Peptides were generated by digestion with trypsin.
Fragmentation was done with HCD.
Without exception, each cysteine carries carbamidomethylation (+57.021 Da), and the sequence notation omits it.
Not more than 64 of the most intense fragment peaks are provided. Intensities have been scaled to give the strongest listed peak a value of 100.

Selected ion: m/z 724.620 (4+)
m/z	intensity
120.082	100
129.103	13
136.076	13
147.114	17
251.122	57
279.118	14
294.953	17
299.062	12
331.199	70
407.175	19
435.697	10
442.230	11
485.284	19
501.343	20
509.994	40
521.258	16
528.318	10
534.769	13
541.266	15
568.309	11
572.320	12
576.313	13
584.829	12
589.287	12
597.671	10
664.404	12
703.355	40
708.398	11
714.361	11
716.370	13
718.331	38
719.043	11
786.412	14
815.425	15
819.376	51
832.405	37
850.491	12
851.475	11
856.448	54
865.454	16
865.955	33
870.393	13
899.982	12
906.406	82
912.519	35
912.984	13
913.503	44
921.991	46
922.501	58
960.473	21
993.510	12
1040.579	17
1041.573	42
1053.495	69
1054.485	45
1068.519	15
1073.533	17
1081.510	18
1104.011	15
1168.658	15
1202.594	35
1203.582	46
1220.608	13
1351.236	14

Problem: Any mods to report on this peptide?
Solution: No, none.

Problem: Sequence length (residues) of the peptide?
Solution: A total of 25 residues.

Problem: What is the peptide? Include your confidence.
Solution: RSQISMEQLEKLQGTLFSTEEEPSK - almost certain

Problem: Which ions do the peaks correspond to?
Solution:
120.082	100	F immonium
129.103	13	y1-H2O
136.076	13	none
147.114	17	y1
251.122	57	none
279.118	14	none
294.953	17	none
299.062	12	none
331.199	70	y3
407.175	19	none
435.697	10	none
442.230	11	y4-H2O
485.284	19	b4
501.343	20	none
509.994	40	none
521.258	16	none
528.318	10	none
534.769	13	none
541.266	15	none
568.309	11	none
572.320	12	b5
576.313	13	none
584.829	12	none
589.287	12	y5
597.671	10	none
664.404	12	none
703.355	40	b6
708.398	11	none
714.361	11	none
716.370	13	none
718.331	38	y6
719.043	11	none
786.412	14	b13++
815.425	15	none
819.376	51	y7
832.405	37	b7
850.491	12	none
851.475	11	none
856.448	54	b15-H2O++
865.454	16	b15++
865.955	33	b15++ M+1
870.393	13	none
899.982	12	none
906.406	82	y8
912.519	35	none
912.984	13	b16-H2O++
913.503	44	none
921.991	46	b16++
922.501	58	b16++ M+1
960.473	21	b8
993.510	12	none
1040.579	17	none
1041.573	42	none
1053.495	69	none
1054.485	45	none
1068.519	15	none
1073.533	17	b9
1081.510	18	none
1104.011	15	none
1168.658	15	none
1202.594	35	b10
1203.582	46	none
1220.608	13	none
1351.236	14	none